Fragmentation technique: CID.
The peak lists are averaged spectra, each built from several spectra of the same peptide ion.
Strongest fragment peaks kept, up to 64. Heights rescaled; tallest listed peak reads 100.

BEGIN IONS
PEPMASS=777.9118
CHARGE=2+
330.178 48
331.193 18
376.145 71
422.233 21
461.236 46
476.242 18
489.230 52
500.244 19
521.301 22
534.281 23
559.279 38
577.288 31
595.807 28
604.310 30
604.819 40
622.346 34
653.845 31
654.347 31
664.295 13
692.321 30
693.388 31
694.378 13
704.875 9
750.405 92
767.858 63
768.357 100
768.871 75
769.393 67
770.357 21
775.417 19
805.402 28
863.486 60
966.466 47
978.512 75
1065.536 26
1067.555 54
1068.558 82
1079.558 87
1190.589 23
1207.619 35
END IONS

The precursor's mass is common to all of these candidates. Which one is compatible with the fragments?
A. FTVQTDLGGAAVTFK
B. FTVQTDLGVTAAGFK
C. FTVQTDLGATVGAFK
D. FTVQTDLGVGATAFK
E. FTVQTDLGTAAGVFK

C

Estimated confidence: 99%
Annotated peaks: 422.233 [y_4], 521.301 [y_5], 622.346 [y_6], 693.388 [y_7], 750.405 [y_8], 863.486 [y_9], 978.512 [y_10], 1079.558 [y_11], 1207.619 [y_12], 604.310 [y_12^2+], 653.845 [y_13^2+], 476.242 [b_4], 577.288 [b_5], 692.321 [b_6], 805.402 [b_7], 1190.589 [b_12], 595.807 [y_12-17^2+], 330.178 [b_3-18], 559.279 [b_5-18], 769.393 [prec-17^2+], 604.819 [y_12^2+ M+1], 654.347 [y_13^2+ M+1]